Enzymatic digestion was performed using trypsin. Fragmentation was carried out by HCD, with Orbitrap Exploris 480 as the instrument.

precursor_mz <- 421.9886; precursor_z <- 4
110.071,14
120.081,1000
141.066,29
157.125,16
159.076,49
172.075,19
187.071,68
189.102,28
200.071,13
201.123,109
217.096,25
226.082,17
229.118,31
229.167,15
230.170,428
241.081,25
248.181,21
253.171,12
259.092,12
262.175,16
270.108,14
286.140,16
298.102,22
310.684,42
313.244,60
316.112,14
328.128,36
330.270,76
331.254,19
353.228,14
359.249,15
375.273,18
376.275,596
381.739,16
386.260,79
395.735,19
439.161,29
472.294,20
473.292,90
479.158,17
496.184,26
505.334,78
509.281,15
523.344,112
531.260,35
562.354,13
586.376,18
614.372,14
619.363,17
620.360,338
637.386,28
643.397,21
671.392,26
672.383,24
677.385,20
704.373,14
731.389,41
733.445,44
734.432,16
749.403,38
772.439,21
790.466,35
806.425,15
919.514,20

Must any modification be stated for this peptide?
Yes, list a TMT 6/10/11-plex tag on K2 and a TMT 6/10/11-plex tag on K10.

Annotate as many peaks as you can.
* 376.275 = y1
* 523.344 = y2
* 262.175 = y2²⁺
* 637.386 = y3
* 505.334 = b2
* 253.171 = b2²⁺
* 620.360 = b3
* 310.684 = b3²⁺
* 733.445 = b4
* 790.466 = b5
* 395.735 = b5²⁺
* 919.514 = b6
* 359.249 = y1-NH3
* 749.403 = y4-NH3
* 159.076 = internal-GE-CO
* 187.071 = internal-GE
* 201.123 = internal-DL-CO
* 229.118 = internal-DL
* 241.081 = internal-EE-H2O
* 259.092 = internal-EE
* 286.140 = internal-DLG
* 298.102 = internal-GEE-H2O
* 316.112 = internal-GEE
* 473.292 = internal-K(+229.16)D
* 586.376 = internal-K(+229.16)DL
* 643.397 = internal-K(+229.16)DLG
* 120.081 = Imm-F
* 230.170 = tag ion

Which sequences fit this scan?
FK(+229.16)DLGEENFK(+229.16)
Confidence: 99%

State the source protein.
Albumin (ALB, P02768), residues 35 to 44.

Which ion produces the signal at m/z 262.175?
At m/z 262.175: y2²⁺, corresponding to the last 2 residues (FK), charge 2+.

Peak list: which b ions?
b2, b3, b4, b5 and b6.